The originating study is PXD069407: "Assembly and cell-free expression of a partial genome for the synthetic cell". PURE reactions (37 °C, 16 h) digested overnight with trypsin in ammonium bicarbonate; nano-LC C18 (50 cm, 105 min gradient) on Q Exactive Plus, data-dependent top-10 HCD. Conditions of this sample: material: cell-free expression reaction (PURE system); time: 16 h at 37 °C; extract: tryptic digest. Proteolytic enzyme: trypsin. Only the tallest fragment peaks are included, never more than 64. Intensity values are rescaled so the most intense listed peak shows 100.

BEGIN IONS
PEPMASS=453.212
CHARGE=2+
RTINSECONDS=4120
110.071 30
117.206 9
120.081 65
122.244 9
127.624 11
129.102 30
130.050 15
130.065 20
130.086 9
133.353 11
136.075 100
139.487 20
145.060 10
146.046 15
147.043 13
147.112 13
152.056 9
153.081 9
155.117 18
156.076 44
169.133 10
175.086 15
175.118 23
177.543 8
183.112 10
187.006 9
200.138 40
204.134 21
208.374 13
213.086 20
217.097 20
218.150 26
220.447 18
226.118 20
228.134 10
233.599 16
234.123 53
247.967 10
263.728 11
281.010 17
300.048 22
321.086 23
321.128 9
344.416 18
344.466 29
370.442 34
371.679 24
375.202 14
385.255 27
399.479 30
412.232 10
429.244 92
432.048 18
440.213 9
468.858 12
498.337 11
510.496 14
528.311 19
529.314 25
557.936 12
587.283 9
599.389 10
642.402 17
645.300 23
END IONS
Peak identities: y1 (156.076), y5 (645.300), y6^2+ (371.679), VQF internal (375.202), PDVQ internal (440.213), PDVQF internal (587.283), Imm-H (110.071), Imm-F (120.081), Imm-Y (136.075)
Leading candidate: YPDVQFH 0.35 or none of these 0.65